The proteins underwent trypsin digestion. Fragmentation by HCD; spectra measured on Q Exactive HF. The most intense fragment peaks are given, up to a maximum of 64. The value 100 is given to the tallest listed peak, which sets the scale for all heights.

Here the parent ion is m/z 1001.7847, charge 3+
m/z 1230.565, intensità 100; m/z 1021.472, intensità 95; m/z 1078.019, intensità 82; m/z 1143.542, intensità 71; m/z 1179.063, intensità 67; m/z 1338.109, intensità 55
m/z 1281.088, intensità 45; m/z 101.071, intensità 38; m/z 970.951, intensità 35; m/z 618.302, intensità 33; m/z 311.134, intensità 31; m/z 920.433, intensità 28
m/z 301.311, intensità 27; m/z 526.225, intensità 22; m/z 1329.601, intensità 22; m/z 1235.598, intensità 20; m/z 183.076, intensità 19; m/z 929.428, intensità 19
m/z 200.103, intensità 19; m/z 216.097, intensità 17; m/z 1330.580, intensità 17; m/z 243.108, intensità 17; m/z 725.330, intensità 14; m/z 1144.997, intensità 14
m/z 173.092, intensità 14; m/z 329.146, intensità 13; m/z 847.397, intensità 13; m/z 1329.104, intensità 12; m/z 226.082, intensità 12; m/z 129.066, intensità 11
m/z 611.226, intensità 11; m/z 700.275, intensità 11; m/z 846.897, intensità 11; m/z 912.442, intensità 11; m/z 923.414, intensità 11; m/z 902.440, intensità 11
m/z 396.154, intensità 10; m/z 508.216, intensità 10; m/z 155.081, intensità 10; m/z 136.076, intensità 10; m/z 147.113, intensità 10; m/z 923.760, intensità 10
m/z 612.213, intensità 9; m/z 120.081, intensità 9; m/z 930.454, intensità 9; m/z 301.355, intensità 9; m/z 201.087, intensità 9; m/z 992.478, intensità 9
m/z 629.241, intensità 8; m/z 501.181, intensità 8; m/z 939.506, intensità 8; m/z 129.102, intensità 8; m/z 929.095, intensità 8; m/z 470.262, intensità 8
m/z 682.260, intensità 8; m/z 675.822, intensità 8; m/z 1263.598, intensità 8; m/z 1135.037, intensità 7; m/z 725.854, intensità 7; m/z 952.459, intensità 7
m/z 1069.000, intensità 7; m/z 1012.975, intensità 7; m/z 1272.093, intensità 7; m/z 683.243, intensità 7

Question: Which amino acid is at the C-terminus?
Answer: Arginine, R.

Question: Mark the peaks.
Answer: 101.071 (Imm-Q); 120.081 (Imm-F); 173.092 (a2+); 183.076 (b2-H2O+); 200.103 (AQ internal); 201.087 (b2+); 216.097 (NT internal); 243.108 (QN internal); 311.134 (b3-H2O+); 329.146 (b3+); 526.225 (b5-H2O+); 618.302 (y10++); 629.241 (b6-H2O+); 675.822 (y11++); 700.275 (b7-H2O+); 846.897 (y14++); 847.397 (y14++ M+1); 920.433 (y15++); 970.951 (y16++); 1012.975 (y17-NH3++); 1021.472 (y17++); 1069.000 (y18-H2O++); 1078.019 (y18++); 1135.037 (y19-NH3++); 1143.542 (y19++); 1179.063 (y20++); 1230.565 (y21++); 1235.598 (y10+); 1272.093 (y22-H2O++); 1281.088 (y22++); 1329.104 (y23-H2O++); 1329.601 (y23-NH3++); 1338.109 (y23++)

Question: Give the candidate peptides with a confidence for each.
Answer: EAQNTCAMLTTFNEVDMSNIQEMRAR 99%

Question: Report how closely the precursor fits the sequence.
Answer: By calculation the m/z is 1001.7858, which means an error of -1.1 ppm.

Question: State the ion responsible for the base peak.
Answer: That's y21++ at m/z 1230.565, in other words the last 21 residues (CAMLTTFNEVDMSNIQEMRAR), charge 2+.

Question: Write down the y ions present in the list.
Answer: y10, y11, y14, y15, y16, y17, y18, y19, y20, y21, y22 and y23.